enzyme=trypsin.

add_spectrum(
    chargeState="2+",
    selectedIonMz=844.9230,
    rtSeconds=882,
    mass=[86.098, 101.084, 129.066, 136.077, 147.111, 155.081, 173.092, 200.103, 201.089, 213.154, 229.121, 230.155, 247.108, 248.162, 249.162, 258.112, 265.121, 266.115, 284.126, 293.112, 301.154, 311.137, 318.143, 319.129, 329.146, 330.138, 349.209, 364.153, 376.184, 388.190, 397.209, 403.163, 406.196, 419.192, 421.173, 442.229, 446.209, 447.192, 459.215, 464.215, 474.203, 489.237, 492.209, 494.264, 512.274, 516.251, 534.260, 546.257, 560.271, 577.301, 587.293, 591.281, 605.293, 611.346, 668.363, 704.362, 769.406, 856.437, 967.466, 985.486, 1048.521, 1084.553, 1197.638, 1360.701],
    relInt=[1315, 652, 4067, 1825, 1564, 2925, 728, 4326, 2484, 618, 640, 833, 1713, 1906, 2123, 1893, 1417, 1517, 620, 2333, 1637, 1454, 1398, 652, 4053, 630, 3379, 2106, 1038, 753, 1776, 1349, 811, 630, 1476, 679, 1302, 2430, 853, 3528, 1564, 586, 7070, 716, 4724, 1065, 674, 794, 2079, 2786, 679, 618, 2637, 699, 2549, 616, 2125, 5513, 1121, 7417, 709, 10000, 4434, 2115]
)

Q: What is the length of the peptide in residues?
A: The peptide has 16 residues.

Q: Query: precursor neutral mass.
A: Evaluating 2 × (m/z − 1.00728) gives 1687.831 Da.

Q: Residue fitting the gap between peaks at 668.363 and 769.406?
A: The observed gap, 101.043, agrees with the residue mass of threonine (T), 101.048.

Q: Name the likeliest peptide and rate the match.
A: AGAEYIVESTGVYTTK
Posterior probability: 99%
Other possibilities: none in contention

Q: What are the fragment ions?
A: 86.098: imm L/I; 129.066: b2+; 136.077: imm Y; 147.111: y1+; 173.092: int. AE-CO; 200.103: b3+; 201.089: int. AE; 229.121: int. VE; 247.108: int. YT-H2O; 248.162: y2+; 258.112: int. GAE; 265.121: int. YT; 293.112: int. EY; 301.154: a4+; 311.137: b4-H2O+; 329.146: b4+; 349.209: y3+; 364.153: int. AEY; 388.190: int. EYI-H2O; 406.196: int. EYI; 421.173: int. GAEY; 464.215: a5+; 474.203: b5-H2O+; 492.209: b5+; 494.264: y4-H2O+; 512.274: y4+; 534.260: y10-NH3++; 577.301: a6+; 605.293: b6+; 611.346: y5+; 668.363: y6+; 704.362: b7+; 769.406: y7+; 856.437: y8+; 967.466: y9-H2O+; 985.486: y9+; 1084.553: y10+; 1197.638: y11+; 1360.701: y12+

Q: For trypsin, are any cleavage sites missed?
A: None were missed.

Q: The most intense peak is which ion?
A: Ion: y10+. m/z: 1084.553. Corresponds to the last 10 residues (VESTGVYTTK), charge 1+.

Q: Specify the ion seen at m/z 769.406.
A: m/z 769.406, ion y7+, the last 7 residues (TGVYTTK), charge 1+.

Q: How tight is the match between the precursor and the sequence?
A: Computed m/z 844.9225, giving +0.6 ppm error.